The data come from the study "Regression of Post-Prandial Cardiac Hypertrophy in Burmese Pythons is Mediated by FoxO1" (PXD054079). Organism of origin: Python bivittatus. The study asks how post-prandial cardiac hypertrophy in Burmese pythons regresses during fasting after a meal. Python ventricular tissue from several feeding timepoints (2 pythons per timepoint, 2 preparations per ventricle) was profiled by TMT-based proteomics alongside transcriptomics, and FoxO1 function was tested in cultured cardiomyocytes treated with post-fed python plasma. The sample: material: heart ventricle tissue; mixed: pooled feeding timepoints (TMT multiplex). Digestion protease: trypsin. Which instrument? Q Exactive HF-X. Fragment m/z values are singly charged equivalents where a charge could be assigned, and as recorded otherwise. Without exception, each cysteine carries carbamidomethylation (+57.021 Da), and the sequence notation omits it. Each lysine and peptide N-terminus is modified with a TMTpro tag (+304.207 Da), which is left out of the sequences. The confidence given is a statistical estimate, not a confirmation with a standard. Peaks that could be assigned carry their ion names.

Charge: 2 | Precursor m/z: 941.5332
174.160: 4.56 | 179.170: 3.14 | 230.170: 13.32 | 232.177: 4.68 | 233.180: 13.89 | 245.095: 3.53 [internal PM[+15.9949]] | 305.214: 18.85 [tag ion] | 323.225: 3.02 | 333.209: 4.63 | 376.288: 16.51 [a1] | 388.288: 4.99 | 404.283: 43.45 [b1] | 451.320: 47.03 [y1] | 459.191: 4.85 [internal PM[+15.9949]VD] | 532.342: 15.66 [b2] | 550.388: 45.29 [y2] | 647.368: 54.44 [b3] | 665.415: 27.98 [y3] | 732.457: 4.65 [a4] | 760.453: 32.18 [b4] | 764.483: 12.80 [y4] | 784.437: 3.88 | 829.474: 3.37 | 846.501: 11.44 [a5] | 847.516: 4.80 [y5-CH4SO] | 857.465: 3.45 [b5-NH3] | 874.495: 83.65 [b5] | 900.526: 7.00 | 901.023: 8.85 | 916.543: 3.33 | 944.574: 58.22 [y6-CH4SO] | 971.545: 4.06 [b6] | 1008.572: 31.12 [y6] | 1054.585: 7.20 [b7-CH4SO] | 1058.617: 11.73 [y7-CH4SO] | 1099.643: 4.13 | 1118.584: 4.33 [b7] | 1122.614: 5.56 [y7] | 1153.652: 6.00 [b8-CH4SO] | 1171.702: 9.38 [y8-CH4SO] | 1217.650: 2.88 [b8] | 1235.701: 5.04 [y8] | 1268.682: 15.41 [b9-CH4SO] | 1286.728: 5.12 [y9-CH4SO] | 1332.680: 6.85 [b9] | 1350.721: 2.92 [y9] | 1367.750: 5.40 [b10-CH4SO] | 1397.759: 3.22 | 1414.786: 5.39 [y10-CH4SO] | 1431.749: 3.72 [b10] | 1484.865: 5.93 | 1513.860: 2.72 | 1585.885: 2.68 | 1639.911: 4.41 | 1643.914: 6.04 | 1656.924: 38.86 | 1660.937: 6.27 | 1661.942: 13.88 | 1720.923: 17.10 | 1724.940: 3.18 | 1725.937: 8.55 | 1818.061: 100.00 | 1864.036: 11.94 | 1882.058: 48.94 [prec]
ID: VQDLNPM[+15.9949]VDVK (prob. 0.99)
Mods: oxidation on M7
Molecular formula: C70[13C]14H142N16[15N]4O25S
Monoisotopic mass: 1881.0527 Da
Error: -0.4 ppm
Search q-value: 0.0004
Protein match: SUMO-activating enzyme subunit 1 (SAE1, A0A9F2R2J5)
Position in protein: 81-91
Taxon: Python bivittatus
Stretches of unproven order: none